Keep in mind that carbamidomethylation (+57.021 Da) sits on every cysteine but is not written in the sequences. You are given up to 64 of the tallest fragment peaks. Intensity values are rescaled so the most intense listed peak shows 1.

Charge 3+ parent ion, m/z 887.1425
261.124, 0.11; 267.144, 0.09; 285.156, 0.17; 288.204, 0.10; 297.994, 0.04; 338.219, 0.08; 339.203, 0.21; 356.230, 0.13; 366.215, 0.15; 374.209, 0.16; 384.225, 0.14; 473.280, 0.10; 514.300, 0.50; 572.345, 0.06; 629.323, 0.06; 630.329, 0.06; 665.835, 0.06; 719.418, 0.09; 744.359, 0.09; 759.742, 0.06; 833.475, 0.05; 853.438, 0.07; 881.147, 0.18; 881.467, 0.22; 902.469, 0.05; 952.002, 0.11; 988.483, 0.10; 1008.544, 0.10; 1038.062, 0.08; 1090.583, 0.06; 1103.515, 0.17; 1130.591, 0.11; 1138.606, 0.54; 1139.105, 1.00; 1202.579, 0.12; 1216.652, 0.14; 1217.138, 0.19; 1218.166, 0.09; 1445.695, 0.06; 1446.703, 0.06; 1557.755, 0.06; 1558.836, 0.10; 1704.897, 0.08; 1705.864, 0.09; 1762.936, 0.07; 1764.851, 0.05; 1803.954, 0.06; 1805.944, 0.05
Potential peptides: {"QVGVPYIVVFLNKVDMLDDPELR": 0.99}
Chemical formula: C122H195N29O35S; Precursor mass error: -1.3 ppm; Cleavages seen: 14 of 22; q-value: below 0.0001; Measured neutral mass: 2658.406 Da
Matched peaks: 261.124 (PY internal); 267.144 (b3-H2O); 285.156 (b3); 288.204 (y2); 356.230 (a4); 366.215 (b4-H2O); 374.209 (PYI internal); 384.225 (b4); 473.280 (VPYI internal); 514.300 (y4); 572.345 (PYIVV internal); 629.323 (y5); 665.835 (y11^2+); 719.418 (PYIVVF internal); 744.359 (y6); 881.147 (prec-H2O^3+); 881.467 (prec-NH3^3+); 902.469 (y15^2+); 952.002 (y16^2+); 988.483 (y8); 1008.544 (y17^2+); 1103.515 (y9); 1138.606 (y19^2+); 1139.105 (y19^2+ M+1); 1202.579 (y10); 1216.652 (y21^2+); 1803.954 (y15)

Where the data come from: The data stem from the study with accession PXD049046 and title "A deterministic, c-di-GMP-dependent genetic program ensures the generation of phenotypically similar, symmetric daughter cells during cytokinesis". The biological material was derived from Myxococcus xanthus. Sample details: material: cells; treatment: biotin 100 µM and cephalexin 35 µg/ml; time: 4 h; medium: 1% CTT liquid medium; extract: streptavidin enrichment of biotinylated proteins, on-bead tryptic digest. The proteins were cleaved with trypsin. Acquisition details: instrument Orbitrap Exploris 480, fragmentation HCD.